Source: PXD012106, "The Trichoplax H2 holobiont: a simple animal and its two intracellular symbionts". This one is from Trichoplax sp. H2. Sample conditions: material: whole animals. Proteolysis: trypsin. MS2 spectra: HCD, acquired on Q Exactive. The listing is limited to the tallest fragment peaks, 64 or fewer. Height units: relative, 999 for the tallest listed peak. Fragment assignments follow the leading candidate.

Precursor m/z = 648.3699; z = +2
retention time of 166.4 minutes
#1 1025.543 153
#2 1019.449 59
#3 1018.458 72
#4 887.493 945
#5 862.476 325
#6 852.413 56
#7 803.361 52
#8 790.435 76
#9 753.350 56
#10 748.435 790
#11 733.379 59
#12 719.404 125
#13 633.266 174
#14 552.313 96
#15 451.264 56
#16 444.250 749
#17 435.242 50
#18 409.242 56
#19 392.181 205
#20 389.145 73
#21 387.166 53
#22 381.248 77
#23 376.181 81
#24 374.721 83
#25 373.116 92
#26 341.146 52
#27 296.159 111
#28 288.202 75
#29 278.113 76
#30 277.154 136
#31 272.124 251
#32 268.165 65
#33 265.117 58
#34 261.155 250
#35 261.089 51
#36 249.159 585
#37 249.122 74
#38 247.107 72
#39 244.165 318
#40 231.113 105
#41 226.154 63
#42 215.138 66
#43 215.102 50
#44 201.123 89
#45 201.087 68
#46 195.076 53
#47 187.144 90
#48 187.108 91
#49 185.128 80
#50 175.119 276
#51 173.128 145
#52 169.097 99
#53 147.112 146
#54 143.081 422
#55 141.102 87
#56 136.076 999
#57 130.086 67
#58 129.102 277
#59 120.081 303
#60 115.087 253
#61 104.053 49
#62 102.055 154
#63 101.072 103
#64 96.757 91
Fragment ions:
175.119,y1
719.404,y6
790.435,y7
887.493,y8
444.250,y8^2
296.159,b3
409.242,b4
435.242,y8-18^2
733.379,b8-18
552.313,b11-18^2
268.165,a3
381.248,a4
101.072,immonium Q
102.055,immonium E
Top candidate: (-17.03)-QALLPASSEIKR
How sure: 90%
PTMs: cyclisation to pyroglutamate on the N-terminus; Elemental formula: C57H98N16O18; Monoisotopic mass: 1294.7245 Da; Error: +0.6 ppm; Intensity explained: 27%; Bonds covered: 5 of 11; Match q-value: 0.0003; From protein: NADH dehydrogenase [ubiquinone] 1 alpha subcomplex subunit 7 (TRIADDRAFT_64063, B3S1S9); Order not shown by the fragments: Q1-L3, S7-K11
Looks chimeric with: AAEYNPVTYIR/2 at m/z 648.83, with b2 143.081, b3 272.124, y2 288.202, y3 451.264, y6 748.435, y7 862.476, y8 1025.543